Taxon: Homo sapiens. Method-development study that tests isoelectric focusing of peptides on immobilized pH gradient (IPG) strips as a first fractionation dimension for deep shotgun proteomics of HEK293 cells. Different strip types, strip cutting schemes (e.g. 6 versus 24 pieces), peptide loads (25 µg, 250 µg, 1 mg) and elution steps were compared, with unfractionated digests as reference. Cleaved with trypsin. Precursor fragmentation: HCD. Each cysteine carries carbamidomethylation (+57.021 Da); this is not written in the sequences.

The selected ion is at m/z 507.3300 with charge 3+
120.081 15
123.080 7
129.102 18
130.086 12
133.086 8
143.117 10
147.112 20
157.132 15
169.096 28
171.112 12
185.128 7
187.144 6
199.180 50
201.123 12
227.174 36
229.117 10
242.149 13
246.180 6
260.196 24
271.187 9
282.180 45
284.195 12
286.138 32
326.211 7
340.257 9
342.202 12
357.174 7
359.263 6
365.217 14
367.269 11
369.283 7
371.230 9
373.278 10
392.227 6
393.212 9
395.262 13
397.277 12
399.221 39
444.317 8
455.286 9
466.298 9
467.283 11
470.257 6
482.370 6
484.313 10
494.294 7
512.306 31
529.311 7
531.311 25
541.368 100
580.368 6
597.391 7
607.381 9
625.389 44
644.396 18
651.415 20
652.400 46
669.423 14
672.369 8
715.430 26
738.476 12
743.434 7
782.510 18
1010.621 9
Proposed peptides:
#1 LLLGIDILQPAIIK, secure
PTMs: none
Calculated monoisotopic mass: 1518.9749 Da
Bonds covered: 12 of 13
Organism: Homo sapiens
Observed mass: 1518.968 Da
Assigned peaks: {"129.102": "y1-H2O", "130.086": "y1-NH3", "143.117": "internal LG-CO", "147.112": "y1", "157.132": "internal AI-CO", "169.096": "internal PA", "171.112": "internal LG", "185.128": "internal AI", "187.144": "y3^2", "199.180": "a2", "201.123": "internal ID-CO", "227.174": "b2", "229.117": "internal ID", "242.149": "internal LQ", "260.196": "y2", "271.187": "y5^2", "282.180": "internal PAI", "284.195": "internal LLG", "286.138": "internal GID", "340.257": "b3", "342.202": "internal IDI", "369.283": "a4", "373.278": "y3", "395.262": "internal PAII", "397.277": "b4", "399.221": "internal LGID", "444.317": "y4", "455.286": "internal IDIL", "470.257": "internal DILQ", "541.368": "y5", "597.391": "a6", "607.381": "b6-H2O", "625.389": "b6", "652.400": "y6-NH3", "669.423": "y6", "738.476": "b7", "782.510": "y7", "1010.621": "y9"}